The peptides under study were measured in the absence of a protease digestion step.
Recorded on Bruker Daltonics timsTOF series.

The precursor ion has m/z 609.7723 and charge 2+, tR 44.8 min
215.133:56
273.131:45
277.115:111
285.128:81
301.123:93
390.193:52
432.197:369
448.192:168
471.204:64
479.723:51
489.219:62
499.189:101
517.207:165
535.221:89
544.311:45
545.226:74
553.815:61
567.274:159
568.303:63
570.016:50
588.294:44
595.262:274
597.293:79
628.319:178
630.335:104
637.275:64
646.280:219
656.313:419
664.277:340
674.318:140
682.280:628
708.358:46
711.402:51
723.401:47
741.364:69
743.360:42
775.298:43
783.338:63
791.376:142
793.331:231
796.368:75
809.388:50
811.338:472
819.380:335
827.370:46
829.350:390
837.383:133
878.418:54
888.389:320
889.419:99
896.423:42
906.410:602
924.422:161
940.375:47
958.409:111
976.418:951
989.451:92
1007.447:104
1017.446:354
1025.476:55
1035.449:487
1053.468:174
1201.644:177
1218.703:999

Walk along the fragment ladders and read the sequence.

A neutral mass of 1217.530 Da follows from the precursor at m/z 609.7723 with charge 2+.

Series: y; read from: C-terminus; start: water plus a proton (19.018):
y 545.226: +526.208 = a gap, not read here
y 682.280: +137.054 = H
y 829.350: +147.070 = F
y 976.418: +147.068 = F
Delta mass, final y ion to intact peptide (MH+): 242.12 = a gap, perhaps E + L/I, or K + N, or N + Q

Series: b; read from: N-terminus; start: a proton (1.007):
b 390.193: +389.186 = a gap, not read here
b 674.318: +284.125 = a gap, perhaps F + H
b 837.383: +163.065 = Y
b 924.422: +87.039 = S
b 1053.468: +129.046 = E
From the last b ion to the whole peptide (MH+, less water): 147.06 = F

Partial sequence: [242.12 Da]FFHYSEF.

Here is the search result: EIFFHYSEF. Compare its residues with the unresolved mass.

EI weighs 242.127, for the gap of 242.12.
The whole peptide comes to 1217.539 Da, against 1217.530 measured.

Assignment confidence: 99%
Identified fragments: 215.133 (a2) | 273.131 (int(HY-CO)) | 277.115 (y2-H2O) | 301.123 (int(HY)) | 390.193 (b3) | 432.197 (int(FFH)) | 448.192 (int(FHY)) | 517.207 (int(HYSE)) | 535.221 (int(FHYS)) | 545.226 (y4) | 595.262 (int(FFHY)) | 656.313 (b5-H2O) | 664.277 (y5-H2O) | 674.318 (b5) | 682.280 (y5) | 809.388 (a6) | 811.338 (y6-H2O) | 819.380 (b6-H2O) | 829.350 (y6) | 837.383 (b6) | 896.423 (a7) | 906.410 (b7-H2O) | 924.422 (b7) | 958.409 (y7-H2O) | 976.418 (y7) | 1025.476 (a8) | 1035.449 (b8-H2O) | 1053.468 (b8)